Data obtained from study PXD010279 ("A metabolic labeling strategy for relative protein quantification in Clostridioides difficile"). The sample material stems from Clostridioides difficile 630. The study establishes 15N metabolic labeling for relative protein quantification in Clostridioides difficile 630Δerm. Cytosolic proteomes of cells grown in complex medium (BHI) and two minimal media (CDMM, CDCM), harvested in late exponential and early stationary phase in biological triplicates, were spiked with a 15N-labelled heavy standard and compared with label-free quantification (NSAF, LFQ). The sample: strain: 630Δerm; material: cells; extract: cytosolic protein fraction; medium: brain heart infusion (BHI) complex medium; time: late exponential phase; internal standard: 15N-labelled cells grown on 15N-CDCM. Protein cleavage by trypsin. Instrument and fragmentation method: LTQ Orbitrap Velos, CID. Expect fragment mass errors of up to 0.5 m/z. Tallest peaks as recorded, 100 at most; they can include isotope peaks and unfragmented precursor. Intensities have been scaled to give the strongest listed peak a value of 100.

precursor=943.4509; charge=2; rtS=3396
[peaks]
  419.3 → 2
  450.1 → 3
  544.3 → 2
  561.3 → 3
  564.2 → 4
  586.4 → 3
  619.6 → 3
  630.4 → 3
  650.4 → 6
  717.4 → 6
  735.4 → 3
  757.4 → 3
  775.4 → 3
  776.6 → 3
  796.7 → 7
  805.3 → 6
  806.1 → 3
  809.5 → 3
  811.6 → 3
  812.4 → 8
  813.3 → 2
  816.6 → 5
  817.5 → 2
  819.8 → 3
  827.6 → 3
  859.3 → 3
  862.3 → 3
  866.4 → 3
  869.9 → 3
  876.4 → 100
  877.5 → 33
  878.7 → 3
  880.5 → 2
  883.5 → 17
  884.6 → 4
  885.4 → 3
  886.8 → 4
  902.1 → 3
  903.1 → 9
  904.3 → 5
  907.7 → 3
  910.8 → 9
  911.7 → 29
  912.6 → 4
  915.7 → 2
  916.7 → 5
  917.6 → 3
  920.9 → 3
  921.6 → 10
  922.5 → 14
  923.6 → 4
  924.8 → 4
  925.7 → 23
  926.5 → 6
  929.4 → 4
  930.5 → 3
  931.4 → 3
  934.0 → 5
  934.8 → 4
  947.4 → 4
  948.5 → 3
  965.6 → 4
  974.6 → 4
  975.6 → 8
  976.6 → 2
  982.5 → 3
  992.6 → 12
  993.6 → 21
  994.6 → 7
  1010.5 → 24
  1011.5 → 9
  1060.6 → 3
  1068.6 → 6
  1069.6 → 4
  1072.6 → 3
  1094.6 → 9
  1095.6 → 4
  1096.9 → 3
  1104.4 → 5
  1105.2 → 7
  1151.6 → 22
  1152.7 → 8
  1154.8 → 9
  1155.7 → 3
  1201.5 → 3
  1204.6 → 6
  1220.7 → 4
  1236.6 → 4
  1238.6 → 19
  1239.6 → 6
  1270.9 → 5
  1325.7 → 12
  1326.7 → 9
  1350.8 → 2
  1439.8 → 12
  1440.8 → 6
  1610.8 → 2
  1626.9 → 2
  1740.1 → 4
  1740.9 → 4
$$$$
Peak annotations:
419.3  a4
544.3  b5-NH3
561.3  b5
630.4  b6-H2O
650.4  y5
717.4  b7-H2O
735.4  b7
775.4  b8-NH3
876.4  y7
877.5  y7 iso1
921.6  b9-H2O
922.5  b9-NH3
923.6  b9-NH3 iso1
929.4  y8-H2O
992.6  b10-H2O
993.6  b10-NH3
994.6  b10-NH3 iso1
1010.5  b10
1011.5  b10 iso1
1094.6  y9
1095.6  y9 iso1
1151.6  y10
1152.7  y10 iso1
1220.7  y11-H2O
1236.6  b12
1238.6  y11
1239.6  y11 iso1
1325.7  y12
1326.7  y12 iso1
1350.8  b13
1439.8  y13
1440.8  y13 iso1
Putative peptide: LYGLNSSGFAPENM(+15.99)ELK
Probability: 99%
Lower-ranked matches: nothing close
Modifications: oxidation on M14 | Elemental formula: C83H128N20O28S | Monoisotopic mass: 1884.8928 Da | Mass error: -2.9 ppm | Intensity explained: 54% | Order not fixed by the main ion series: L1-L4, F9-A10, P11-E12, M14-K17